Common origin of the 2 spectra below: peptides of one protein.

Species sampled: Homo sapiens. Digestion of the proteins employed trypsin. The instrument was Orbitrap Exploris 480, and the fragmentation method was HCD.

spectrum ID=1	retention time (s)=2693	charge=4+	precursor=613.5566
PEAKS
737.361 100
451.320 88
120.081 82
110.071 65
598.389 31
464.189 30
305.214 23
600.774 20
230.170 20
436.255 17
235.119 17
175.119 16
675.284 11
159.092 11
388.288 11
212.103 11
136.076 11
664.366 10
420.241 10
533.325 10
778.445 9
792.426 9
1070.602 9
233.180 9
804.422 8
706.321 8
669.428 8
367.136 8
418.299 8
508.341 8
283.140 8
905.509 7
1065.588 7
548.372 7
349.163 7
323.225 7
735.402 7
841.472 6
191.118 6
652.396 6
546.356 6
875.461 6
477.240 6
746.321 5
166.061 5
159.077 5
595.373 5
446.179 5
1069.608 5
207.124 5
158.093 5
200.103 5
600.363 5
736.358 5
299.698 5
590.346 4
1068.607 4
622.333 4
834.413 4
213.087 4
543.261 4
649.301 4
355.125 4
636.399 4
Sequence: [TMTpro]-MWDPHNDPNAQGDAFK[TMTpro] - 99%
Peak annotations: 737.361 = b3, 451.320 = y1, 120.081 = imm(F), 110.071 = imm(H), 598.389 = y2, 464.189 = DPHN internal, 305.214 = cleaved tag, 600.774 = b7++, 436.255 = b1, 235.119 = PH internal, 675.284 = PHNDPN internal, 159.092 = imm(W), 212.103 = PN internal, 706.321 = b9++, 669.428 = y3, 367.136 = HND internal, 283.140 = PNA internal, 349.163 = PHN internal, 841.472 = y5, 652.396 = y3-NH3, 207.124 = PH-CO internal, 200.103 = AQ internal, 299.698 = y2++, 622.333 = b2, 834.413 = b4, 213.087 = DP internal, 543.261 = b6++, 649.301 = b8++

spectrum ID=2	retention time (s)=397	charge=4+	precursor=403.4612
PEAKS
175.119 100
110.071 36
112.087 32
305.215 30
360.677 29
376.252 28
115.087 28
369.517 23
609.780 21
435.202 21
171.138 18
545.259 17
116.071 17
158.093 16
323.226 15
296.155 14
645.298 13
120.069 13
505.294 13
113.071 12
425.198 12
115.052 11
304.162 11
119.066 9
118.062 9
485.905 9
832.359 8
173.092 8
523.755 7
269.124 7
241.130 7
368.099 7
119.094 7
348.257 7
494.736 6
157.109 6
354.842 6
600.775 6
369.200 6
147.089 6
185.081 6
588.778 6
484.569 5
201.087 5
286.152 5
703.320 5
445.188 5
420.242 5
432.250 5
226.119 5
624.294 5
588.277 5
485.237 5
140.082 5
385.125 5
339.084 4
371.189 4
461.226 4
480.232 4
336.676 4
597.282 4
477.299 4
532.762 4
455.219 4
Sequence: [TMTpro]-AETREERMER - 99%
Peak annotations: 175.119 = y1, 112.087 = imm(R-NH3), 305.215 = cleaved tag, 360.677 = y5++, 376.252 = b1, 369.517 = y8+++, 609.780 = y9-NH3++, 435.202 = y3, 545.259 = y8-NH3++, 158.093 = y1-NH3, 296.155 = y4++, 505.294 = b2, 425.198 = y6++, 304.162 = y2, 832.359 = y6-NH3, 348.257 = a1, 494.736 = y7-NH3++, 157.109 = y1-H2O, 286.152 = y2-H2O, 703.320 = y5-NH3, 477.299 = a2

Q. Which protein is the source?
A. U1 small nuclear ribonucleoprotein 70 kDa (SNRNP70, P08621).

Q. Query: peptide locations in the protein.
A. AETREERMER (60-69), MWDPHNDPNAQGDAFK (88-103).

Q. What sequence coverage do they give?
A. Coverage: 26 of 437 residues, 6%.